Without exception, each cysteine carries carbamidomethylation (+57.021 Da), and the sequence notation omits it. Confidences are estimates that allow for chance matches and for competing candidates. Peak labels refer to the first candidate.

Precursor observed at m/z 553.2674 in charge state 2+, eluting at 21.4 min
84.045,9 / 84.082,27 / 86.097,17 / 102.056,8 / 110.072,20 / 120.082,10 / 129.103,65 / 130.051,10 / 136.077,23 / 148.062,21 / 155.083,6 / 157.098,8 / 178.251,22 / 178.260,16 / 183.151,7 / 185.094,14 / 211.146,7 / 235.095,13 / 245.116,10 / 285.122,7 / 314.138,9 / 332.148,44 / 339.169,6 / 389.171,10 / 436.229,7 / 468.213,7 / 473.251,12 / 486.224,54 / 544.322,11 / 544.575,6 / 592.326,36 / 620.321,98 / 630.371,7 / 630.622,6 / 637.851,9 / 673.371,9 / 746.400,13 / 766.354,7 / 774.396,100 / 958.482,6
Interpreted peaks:
- 148.062: y1
- 235.095: y2
- 332.148: y3
- 389.171: y4
- 486.224: y5
- 473.251: b5
- 620.321: b6
- 774.396: b8
- 436.229: b9++
- 958.482: b10
- 130.051: y1-H2O
- 314.138: y3-H2O
- 468.213: y5-H2O
- 592.326: a6
- 746.400: a8
- 155.083: int. PG
- 157.098: int. PS-CO
- 185.094: int. PS
- 339.169: int. PGPS
- 84.045: imm E-H2O
- 102.056: imm E
- 120.082: imm F
Interpretation: ASRASFPGPSE 0.99
Calculated monoisotopic mass: 1104.5200 Da | Precursor mass error: +0.2 ppm | Share of listed intensity explained: 64% | Bond coverage: 6 of 10 | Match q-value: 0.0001 | Protein match: Growth/differentiation factor 15 (GDF15, Q99988) | Position in protein: 35-45 | Taxon: Homo sapiens

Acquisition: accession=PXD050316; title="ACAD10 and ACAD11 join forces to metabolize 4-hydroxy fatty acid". Species sampled: Homo sapiens. Proteins were digested with Glu-C. For these measurements the instrument was Orbitrap Fusion Lumos and fragmentation was done by HCD.